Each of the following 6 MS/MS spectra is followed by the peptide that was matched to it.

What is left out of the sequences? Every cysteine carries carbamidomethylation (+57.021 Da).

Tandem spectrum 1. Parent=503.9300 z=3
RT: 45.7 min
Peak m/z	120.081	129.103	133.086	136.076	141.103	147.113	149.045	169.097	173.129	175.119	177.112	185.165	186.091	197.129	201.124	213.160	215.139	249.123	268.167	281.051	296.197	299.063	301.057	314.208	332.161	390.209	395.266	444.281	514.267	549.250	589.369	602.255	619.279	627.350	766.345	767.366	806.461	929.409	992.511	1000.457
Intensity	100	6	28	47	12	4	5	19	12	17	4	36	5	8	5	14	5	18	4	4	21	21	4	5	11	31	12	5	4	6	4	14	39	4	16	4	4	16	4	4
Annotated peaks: [(175.119, "y1 +R"), (390.209, "y3 +SQ"), (619.279, "y5 +ND"), (766.345, "y6 +F"), (929.409, "y7 +Y"), (1000.457, "y8 +A"), (549.250, "y9^2 +P"), (213.160, "b2 +VI"), (314.208, "b3 +T"), (602.255, "y5-NH3"), (296.197, "b3-H2O"), (395.266, "b4-H2O"), (185.165, "a2"), (141.103, "internal PA-CO"), (169.097, "internal PA"), (173.129, "internal TV-CO"), (197.129, "internal VP"), (201.124, "internal TV"), (215.139, "internal IT"), (268.167, "internal VPA"), (332.161, "internal PAY"), (120.081, "imm(F)"), (136.076, "imm(Y)")]
ID: VITVPAYFNDSQR
Reliability: confident
Explained intensity: 78%
Measured neutral mass: 1508.768 Da

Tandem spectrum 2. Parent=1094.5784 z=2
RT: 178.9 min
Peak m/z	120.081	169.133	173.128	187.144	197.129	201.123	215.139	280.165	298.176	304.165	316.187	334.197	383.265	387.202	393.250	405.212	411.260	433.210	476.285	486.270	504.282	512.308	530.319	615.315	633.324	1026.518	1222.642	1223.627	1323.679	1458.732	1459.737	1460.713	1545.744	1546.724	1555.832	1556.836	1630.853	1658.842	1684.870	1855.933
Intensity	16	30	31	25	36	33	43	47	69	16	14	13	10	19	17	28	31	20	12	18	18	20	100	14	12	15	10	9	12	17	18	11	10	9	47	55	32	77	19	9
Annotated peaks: [(334.197, "y3 +TLT"), (530.319, "y5 +PV"), (1555.832, "y15"), (1684.870, "y16 +E"), (201.123, "b2 +TV"), (405.212, "b4 +FG"), (504.282, "b5 +V"), (633.324, "b6 +E"), (1458.732, "b14"), (1545.744, "b15 +S"), (1658.842, "b16 +I"), (215.139, "y2-H2O"), (316.187, "y3-H2O"), (512.308, "y5-H2O"), (387.202, "b4-H2O"), (486.270, "b5-H2O"), (615.315, "b6-H2O"), (173.128, "a2"), (476.285, "a5"), (1630.853, "a16"), (169.133, "internal PV-CO"), (197.129, "internal PV"), (280.165, "internal SIP-H2O"), (298.176, "internal SIP"), (304.165, "internal VFG"), (411.260, "internal IPVT"), (433.210, "internal FGVE"), (120.081, "imm(F)"), (1459.737, "b14+i"), (1556.836, "y15+i")]
ID: TVFGVEPDLTREGGSIPVTLT
Reliability: probable
Explained intensity: 88%
Species: Homo sapiens
Measured neutral mass: 2187.142 Da

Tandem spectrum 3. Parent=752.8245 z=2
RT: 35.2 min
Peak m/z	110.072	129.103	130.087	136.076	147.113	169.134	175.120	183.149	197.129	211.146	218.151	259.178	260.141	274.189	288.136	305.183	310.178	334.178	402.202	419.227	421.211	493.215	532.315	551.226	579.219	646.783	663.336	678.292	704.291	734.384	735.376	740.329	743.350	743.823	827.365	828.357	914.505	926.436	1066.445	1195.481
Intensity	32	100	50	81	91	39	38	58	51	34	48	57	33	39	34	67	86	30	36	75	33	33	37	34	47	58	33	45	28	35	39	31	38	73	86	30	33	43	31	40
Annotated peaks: [(147.113, "y1 +K"), (310.178, "y2 +Y"), (740.329, "y5 +WDE"), (827.365, "y6 +S"), (926.436, "y7 +V"), (646.783, "y11^2"), (704.291, "y12^2 +D"), (579.219, "b6"), (678.292, "b7 +V"), (1066.445, "b10 +SWD"), (1195.481, "b11 +E"), (129.103, "y1-H2O"), (130.087, "y1-NH3"), (421.211, "y3-H2O"), (551.226, "a6"), (743.823, "precursor-H2O^2"), (110.072, "imm(H)"), (136.076, "imm(Y)")]
ID: PDGDGHVSWDEYK
Reliability: confident
Explained intensity: 52%
Species: Homo sapiens
Measured neutral mass: 1503.634 Da

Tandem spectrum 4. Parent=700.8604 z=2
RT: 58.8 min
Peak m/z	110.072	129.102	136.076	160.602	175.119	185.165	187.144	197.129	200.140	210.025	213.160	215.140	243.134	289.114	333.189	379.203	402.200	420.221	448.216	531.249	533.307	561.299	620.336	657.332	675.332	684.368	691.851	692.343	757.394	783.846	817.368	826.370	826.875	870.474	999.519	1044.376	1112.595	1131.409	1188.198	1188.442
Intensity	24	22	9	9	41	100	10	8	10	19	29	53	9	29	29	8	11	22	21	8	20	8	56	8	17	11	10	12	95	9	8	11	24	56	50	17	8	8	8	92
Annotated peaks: [(175.119, "y1 +R"), (333.189, "y3 +TG"), (420.221, "y4 +S"), (533.307, "y5 +L"), (620.336, "y6 +S"), (757.394, "y7 +H"), (379.203, "y7^2"), (870.474, "y8 +L"), (999.519, "y9 +E"), (1112.595, "y10 +L"), (657.332, "y12^2 +SN"), (289.114, "b3 +SSN"), (402.200, "b4 +L"), (531.249, "b5 +E"), (691.851, "precursor-H2O^2"), (692.343, "precursor-NH3^2"), (215.140, "internal LE-CO"), (243.134, "internal LE"), (110.072, "imm(H)")]
ID: SSNLELHSLSTGR
Reliability: confident
Explained intensity: 55%
Species: Homo sapiens
Measured neutral mass: 1399.706 Da

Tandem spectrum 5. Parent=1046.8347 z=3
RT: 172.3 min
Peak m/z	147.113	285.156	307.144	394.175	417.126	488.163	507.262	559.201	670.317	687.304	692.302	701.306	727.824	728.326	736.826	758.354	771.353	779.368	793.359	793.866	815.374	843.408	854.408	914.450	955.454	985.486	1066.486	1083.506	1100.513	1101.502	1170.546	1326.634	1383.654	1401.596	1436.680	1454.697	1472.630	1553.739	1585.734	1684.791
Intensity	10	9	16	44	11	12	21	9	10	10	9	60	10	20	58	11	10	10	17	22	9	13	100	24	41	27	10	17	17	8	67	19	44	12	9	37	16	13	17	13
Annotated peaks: [(147.113, "y1 +K"), (307.144, "y2 +C"), (394.175, "y3 +S"), (507.262, "y4 +L"), (670.317, "y5 +Y"), (854.408, "y7 +PS"), (955.454, "y8 +T"), (1083.506, "y9 +Q"), (1170.546, "y10 +S"), (1326.634, "y12 +GV"), (1383.654, "y13 +G"), (1454.697, "y14 +A"), (815.374, "b7"), (914.450, "b8 +V"), (985.486, "b9 +A"), (1100.513, "b10 +D"), (1401.596, "b13 +EGD"), (701.306, "b13^2"), (1472.630, "b14 +A"), (736.826, "b14^2"), (1585.734, "b15 +L"), (793.359, "b15^2"), (1684.791, "b16 +V"), (1066.486, "y9-NH3"), (1436.680, "y14-H2O"), (692.302, "b13-H2O^2"), (727.824, "b14-H2O^2"), (285.156, "internal VAGG"), (417.126, "internal DEGD"), (793.866, "b15^2+i")]
ID: ACDIARQVADEGDALVAGGVSQTPSYLSCK
Reliability: confident
Explained intensity: 87%
Species: Homo sapiens
Measured neutral mass: 3137.482 Da

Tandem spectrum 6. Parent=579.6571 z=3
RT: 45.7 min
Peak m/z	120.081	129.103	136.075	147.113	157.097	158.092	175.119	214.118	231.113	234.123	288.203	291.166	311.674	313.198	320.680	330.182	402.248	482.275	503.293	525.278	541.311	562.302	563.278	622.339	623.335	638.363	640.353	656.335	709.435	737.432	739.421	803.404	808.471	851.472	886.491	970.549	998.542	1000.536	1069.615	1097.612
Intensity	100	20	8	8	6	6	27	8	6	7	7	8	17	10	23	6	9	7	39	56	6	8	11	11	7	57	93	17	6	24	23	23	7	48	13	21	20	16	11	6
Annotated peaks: [(175.119, "y1 +R"), (288.203, "y2 +L"), (402.248, "y3 +N"), (503.293, "y4 +T"), (640.353, "y5 +H"), (320.680, "y5^2"), (739.421, "y6 +V"), (886.491, "y7 +F"), (1000.536, "y8 +N"), (157.097, "b1 +(+43.01)-I"), (313.198, "b2 +R"), (525.278, "b4 +PD"), (638.363, "b5 +I"), (737.432, "b6 +V"), (851.472, "b7 +N"), (998.542, "b8 +F"), (1097.612, "b9 +V"), (158.092, "y1-NH3"), (622.339, "y5-H2O"), (311.674, "y5-H2O^2"), (129.103, "a1"), (709.435, "a6"), (970.549, "a8"), (1069.615, "a9"), (214.118, "internal VN"), (482.275, "internal RPDI"), (120.081, "imm(F)")]
ID: (+43.01)-IRPDIVNFVHTNLR
Reliability: confident
Explained intensity: 85%
Species: Homo sapiens
Measured neutral mass: 1735.949 Da

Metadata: In terms of species, the sample is from Homo sapiens. Tandem mass spectra were obtained by HCD.